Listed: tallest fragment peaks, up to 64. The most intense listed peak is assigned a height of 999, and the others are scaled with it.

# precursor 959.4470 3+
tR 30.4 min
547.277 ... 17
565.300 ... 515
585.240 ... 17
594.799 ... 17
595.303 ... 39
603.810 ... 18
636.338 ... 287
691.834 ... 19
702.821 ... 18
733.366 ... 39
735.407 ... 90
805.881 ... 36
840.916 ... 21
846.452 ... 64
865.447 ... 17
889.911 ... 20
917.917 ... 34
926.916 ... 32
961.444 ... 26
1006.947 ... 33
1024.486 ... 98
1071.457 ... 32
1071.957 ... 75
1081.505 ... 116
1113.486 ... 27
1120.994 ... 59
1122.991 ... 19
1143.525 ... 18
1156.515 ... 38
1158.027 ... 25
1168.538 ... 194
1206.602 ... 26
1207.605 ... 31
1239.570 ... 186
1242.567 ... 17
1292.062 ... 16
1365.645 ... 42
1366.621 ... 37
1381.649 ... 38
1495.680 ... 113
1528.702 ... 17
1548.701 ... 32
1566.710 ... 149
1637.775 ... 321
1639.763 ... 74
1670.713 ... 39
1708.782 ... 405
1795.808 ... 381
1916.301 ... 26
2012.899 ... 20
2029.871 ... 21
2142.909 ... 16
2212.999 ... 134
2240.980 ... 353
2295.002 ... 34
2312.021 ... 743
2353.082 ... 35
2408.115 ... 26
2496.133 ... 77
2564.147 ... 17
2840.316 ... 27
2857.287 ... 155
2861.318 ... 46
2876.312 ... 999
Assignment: RDLYGQIC(+57.02)TVC(+57.02)EAAASGC(+57.02)EVAPSSFK
Chance of being right: 99%
Not ruled out: n/a
Precursor error: +8.8 ppm
Explained intensity: 83%
Observed mass: 2875.319 Da
Marked peaks: 565.300 y5 | 636.338 y6 | 735.407 y7 | 1024.486 y9 | 1081.505 y10 | 1168.538 y11 | 1239.570 y12 | 1381.649 y14 | 1670.713 y16 | 733.366 b6 | 846.452 b7 | 1206.602 b10 | 603.810 b10++ | 1366.621 b11 | 1495.680 b12 | 1566.710 b13 | 1708.782 b15 | 1795.808 b16 | 926.916 b17++ | 2012.899 b18 | 1006.947 b18++ | 1071.457 b19++ | 2240.980 b20 | 1120.994 b20++ | 2312.021 b21 | 1156.515 b21++ | 2496.133 b23 | 1292.062 b24++ | 594.799 b10-H2O++ | 1548.701 b13-H2O | 889.911 b16-NH3++ | 917.917 b17-H2O++ | 2295.002 b21-NH3 | 2212.999 a20 | 2876.312 p | 1071.957 b19++ iso1 | 1207.605 b10 iso1

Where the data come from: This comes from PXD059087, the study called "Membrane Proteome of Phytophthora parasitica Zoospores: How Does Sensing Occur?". Organism(s): Phytophthora nicotianae. Flagella and cell bodies separated, membrane proteins enriched (Mem-PER kit), SDS-PAGE gel bands trypsin-digested, C18 desalted; nanoElute C18 Aurora column, timsTOF Pro, positive DDA-PASEF, PEAKS label-free quantification. Sample conditions: material: zoospore flagella membrane fraction; time: zoospore stage; medium: V8 liquid medium, then 2% water agar for 7 days, zoospores released in water; extract: membrane-enriched (Mem-PER), SDS-PAGE gel band in-gel tryptic digest. Enzyme: trypsin. The instrument in this experiment was timsTOF Pro.